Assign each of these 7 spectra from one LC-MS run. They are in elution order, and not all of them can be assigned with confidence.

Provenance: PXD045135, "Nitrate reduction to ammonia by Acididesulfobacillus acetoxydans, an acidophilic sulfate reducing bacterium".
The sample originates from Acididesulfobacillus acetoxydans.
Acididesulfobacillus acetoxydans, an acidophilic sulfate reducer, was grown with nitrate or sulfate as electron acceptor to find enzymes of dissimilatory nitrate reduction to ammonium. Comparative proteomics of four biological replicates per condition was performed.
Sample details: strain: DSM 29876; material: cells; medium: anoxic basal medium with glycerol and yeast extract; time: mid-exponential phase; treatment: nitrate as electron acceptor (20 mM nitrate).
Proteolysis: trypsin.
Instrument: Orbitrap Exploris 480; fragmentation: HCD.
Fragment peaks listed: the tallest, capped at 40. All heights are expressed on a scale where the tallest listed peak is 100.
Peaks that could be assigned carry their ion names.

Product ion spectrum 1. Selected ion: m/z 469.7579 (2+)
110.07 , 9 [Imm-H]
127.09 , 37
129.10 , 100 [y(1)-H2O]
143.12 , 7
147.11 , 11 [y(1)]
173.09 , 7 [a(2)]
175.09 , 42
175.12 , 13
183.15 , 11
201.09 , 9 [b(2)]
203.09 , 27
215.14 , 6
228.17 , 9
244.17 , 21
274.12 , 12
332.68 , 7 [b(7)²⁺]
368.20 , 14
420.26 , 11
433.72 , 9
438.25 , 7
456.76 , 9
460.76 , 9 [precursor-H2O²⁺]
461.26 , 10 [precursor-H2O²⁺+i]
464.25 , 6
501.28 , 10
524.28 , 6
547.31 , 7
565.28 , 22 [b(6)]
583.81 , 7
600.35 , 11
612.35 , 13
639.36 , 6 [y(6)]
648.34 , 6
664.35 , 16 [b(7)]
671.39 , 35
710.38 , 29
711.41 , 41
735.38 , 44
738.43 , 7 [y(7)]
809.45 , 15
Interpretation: AEVGAHVQK
How sure: 98%
Other possibilities: none in contention
Mods: none
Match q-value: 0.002
Protein's organism: Acididesulfobacillus acetoxydans
Order not fixed by the main ion series: A1-E2, G4-H6

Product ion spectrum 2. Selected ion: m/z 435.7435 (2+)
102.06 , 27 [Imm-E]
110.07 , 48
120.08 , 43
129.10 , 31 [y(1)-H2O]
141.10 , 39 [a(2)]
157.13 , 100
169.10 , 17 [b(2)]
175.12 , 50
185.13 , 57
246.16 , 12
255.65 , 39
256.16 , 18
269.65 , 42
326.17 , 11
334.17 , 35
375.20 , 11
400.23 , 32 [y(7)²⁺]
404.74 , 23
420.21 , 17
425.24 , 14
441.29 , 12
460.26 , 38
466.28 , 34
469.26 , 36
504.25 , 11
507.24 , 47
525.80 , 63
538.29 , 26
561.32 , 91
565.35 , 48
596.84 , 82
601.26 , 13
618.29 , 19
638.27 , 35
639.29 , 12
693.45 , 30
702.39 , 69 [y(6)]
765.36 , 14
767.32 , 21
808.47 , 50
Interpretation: APPEVVMK
How sure: 90%
Other possibilities: none in contention
Mods: none
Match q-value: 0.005
Protein's organism: Acididesulfobacillus acetoxydans
Order not fixed by the main ion series: P3-K8
Probably co-isolated: AKQIVFNEEAR, 3+, precursor 435.57. Ions: y(1) 175.12, y(2) 246.16, y(3) 375.20, b(4) 441.29, y(5) 618.29, y(6) 765.36

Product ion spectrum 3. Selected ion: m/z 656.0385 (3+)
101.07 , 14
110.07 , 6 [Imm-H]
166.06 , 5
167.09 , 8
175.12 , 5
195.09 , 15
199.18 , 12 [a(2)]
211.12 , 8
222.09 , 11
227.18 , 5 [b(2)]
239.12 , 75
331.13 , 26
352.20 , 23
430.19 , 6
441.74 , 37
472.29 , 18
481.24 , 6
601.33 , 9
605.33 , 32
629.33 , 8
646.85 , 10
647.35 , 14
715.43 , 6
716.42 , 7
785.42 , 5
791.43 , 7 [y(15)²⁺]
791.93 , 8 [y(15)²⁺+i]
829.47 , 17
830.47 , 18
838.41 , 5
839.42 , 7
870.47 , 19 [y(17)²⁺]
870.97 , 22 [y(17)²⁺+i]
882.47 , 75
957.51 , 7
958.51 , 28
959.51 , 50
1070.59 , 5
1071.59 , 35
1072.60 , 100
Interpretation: LLSASGPFGGHLVRPSDKK
How sure: 60%
Other possibilities: none in contention
Probably co-isolated: THLENLEPLSR, 2+, precursor 654.85. Ions: y(1) 175.12, b(2) 239.12, b(3) 352.20, y(4) 472.29, b(4) 481.24, y(5) 601.33, y(9) 1070.59

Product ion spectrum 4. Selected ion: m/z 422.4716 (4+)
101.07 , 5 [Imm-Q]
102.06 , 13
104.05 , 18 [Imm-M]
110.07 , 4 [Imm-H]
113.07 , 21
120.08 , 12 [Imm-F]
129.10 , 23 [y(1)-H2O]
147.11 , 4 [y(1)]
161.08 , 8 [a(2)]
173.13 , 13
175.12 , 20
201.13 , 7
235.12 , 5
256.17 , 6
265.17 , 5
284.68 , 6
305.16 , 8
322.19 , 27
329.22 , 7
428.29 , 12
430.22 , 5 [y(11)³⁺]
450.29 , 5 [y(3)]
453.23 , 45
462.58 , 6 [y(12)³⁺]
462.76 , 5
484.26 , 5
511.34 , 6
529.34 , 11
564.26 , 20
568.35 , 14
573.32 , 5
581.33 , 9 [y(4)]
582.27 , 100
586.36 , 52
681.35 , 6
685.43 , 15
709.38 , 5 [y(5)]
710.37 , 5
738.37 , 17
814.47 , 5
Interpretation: GMLPHNSLGAQMFRK
How sure: 90%
Other possibilities: none in contention
Mods: none
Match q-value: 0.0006
Protein's organism: Acididesulfobacillus acetoxydans
Order not fixed by the main ion series: G1-L3, H5-A10, F13-R14

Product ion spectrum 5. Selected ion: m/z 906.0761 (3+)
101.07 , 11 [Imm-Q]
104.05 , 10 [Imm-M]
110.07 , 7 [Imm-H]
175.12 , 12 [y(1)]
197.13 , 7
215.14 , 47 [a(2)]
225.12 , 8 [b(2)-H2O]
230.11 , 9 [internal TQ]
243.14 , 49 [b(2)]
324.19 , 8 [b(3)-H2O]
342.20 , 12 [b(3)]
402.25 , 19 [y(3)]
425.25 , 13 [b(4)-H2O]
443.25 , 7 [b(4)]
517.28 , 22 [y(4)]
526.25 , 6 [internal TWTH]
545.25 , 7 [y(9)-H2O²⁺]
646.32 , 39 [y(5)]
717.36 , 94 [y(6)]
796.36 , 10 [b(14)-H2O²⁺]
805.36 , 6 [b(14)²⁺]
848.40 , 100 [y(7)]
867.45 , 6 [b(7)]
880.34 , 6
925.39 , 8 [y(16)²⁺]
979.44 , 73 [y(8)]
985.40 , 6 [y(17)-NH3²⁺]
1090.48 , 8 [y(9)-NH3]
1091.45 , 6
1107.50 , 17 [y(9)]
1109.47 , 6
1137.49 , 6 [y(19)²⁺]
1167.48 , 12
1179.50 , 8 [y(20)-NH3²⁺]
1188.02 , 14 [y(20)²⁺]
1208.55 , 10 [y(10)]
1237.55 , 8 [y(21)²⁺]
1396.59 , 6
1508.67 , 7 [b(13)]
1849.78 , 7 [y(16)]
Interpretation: ELVTWTHPANDEDTQMMAEDNLR
How sure: 99%
Other possibilities: none in contention
Mods: none
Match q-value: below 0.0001
Protein's organism: Acididesulfobacillus acetoxydans
Order not fixed by the main ion series: E1-L2, W5-H7, P8-D13, N21-L22

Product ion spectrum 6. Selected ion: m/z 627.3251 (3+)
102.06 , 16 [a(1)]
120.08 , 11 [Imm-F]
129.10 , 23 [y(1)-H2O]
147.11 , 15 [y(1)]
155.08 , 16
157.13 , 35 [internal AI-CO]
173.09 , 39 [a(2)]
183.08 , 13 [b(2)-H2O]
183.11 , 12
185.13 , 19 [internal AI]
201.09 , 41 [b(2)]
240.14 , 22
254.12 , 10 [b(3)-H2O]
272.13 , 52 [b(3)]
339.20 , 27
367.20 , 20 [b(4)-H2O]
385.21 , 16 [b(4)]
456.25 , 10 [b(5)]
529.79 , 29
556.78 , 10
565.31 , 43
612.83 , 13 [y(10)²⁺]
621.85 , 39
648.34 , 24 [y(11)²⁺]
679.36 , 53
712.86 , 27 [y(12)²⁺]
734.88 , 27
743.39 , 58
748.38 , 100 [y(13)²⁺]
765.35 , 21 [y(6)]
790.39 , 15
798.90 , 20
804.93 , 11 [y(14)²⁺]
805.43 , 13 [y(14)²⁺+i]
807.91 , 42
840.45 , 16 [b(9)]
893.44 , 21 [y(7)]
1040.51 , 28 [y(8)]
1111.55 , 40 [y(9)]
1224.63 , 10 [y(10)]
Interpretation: EAAIAEAIAFKETEMQK
How sure: 99%
Other possibilities: none in contention
Mods: none
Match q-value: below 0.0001
Protein's organism: Acididesulfobacillus acetoxydans
Order not fixed by the main ion series: E1-A2, E12-Q16

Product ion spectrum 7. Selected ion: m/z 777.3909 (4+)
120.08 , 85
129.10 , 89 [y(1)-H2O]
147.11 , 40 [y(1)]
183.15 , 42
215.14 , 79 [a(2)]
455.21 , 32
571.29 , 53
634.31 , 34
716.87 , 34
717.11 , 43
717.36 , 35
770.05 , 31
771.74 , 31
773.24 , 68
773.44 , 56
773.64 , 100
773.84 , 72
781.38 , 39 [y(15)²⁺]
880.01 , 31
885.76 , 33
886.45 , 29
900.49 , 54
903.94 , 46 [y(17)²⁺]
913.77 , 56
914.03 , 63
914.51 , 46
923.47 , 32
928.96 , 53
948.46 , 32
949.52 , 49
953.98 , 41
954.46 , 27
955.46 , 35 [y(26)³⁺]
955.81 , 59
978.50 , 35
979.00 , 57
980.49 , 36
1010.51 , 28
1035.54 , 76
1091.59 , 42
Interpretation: EIPLEDIDYIVMNHVEGDHSGALPALMK
How sure: 60%
Other possibilities: none in contention